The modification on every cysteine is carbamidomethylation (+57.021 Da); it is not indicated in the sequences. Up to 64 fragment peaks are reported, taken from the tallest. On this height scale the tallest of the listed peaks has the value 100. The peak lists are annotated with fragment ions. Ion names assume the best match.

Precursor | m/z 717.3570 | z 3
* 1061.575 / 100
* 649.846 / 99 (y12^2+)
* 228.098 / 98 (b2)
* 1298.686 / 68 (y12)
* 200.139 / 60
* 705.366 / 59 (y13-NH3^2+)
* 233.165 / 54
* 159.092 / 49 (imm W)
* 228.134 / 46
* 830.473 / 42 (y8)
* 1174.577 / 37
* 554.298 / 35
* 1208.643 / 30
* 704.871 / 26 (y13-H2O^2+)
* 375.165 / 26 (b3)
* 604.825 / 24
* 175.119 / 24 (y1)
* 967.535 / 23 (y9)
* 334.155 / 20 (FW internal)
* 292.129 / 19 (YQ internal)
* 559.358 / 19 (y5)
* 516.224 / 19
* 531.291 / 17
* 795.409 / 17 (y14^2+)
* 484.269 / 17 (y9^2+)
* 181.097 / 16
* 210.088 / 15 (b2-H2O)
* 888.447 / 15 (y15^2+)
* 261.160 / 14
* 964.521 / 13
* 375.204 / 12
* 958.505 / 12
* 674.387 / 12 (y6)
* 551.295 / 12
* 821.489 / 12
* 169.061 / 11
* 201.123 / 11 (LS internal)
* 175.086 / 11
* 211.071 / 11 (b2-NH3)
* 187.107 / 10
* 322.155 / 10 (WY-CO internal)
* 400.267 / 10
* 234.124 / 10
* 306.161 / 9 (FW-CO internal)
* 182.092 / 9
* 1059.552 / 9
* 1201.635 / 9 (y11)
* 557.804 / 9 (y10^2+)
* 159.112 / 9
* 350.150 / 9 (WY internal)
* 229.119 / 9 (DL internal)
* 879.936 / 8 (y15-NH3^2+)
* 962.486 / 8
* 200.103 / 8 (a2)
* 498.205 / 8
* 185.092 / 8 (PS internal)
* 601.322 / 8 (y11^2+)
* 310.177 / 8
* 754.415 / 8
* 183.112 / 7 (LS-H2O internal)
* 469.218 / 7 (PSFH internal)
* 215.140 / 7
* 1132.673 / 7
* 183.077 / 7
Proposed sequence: (ac)-ANFWYQPSFHGVDLSALR, high
From protein: Histone-arginine methyltransferase CARM1 (CARM1, Q86X55) | Location: 310-327 | Protein's organism: Homo sapiens | Order not shown by the fragments: A1-N2, Y5-Q6, G11-V12, L14-L17

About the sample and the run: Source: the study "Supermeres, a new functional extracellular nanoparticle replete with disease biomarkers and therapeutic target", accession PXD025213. organism=Homo sapiens. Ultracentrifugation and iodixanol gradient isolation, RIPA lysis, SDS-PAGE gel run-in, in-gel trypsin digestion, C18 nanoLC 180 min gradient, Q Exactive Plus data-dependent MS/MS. The digest was prepared with trypsin. Note that the data were acquired on Q Exactive Plus with HCD fragmentation.